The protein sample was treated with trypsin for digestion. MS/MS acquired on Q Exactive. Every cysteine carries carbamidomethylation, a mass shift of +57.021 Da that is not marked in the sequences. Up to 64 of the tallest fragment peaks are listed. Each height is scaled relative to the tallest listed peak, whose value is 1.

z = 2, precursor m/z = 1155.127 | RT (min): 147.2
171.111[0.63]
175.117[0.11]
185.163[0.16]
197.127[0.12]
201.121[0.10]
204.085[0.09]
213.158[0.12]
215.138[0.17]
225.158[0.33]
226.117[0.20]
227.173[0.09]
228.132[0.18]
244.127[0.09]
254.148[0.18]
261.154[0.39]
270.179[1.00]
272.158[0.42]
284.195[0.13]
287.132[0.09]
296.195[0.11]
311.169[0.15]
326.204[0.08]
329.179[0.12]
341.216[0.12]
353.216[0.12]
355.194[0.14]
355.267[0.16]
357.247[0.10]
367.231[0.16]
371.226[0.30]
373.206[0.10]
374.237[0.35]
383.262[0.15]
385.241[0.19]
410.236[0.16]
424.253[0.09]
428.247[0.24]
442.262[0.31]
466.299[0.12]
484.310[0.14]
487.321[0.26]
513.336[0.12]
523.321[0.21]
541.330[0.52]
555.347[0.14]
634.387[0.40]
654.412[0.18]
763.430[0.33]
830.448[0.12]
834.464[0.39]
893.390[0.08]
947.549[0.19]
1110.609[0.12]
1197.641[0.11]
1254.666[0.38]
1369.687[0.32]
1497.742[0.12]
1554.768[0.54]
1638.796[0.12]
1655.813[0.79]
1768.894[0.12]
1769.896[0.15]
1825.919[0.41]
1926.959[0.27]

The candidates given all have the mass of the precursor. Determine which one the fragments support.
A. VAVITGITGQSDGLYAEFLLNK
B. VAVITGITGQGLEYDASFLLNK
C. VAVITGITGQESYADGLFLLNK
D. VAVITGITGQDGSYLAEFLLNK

Answer: D (VAVITGITGQDGSYLAEFLLNK). Count the b and y ions that match: 20 for A, 17 for B, 17 for C and 23 for D.

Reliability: 0.99
Peak annotations: {"261.154": "y2 +NK", "374.237": "y3 +L", "487.321": "y4 +L", "634.387": "y5 +F", "763.430": "y6 +E", "834.464": "y7 +A", "947.549": "y8 +L", "1110.609": "y9 +Y", "1197.641": "y10 +S", "1254.666": "y11 +G", "1369.687": "y12 +D", "1497.742": "y13 +Q", "1554.768": "y14 +G", "1655.813": "y15 +T", "1768.894": "y16 +I", "1825.919": "y17 +G", "1926.959": "y18 +T", "171.111": "b2 +VA", "270.179": "b3 +V", "383.262": "b4 +I", "484.310": "b5 +T", "541.330": "b6 +G", "654.412": "b7 +I", "244.127": "y2-NH3", "1638.796": "y15-NH3", "466.299": "b5-H2O", "523.321": "b6-H2O", "355.267": "a4", "513.336": "a6", "185.163": "int VI-CO", "197.127": "int IT-H2O", "213.158": "int VI", "215.138": "int IT", "227.173": "int LL", "228.132": "int LN", "254.148": "int ITG-H2O", "272.158": "int ITG", "284.195": "int AVI", "287.132": "int TGQ", "329.179": "int GITG", "341.216": "int LLN", "371.226": "int VITG", "373.206": "int TGIT", "385.241": "int AVIT", "1769.896": "y16+i"}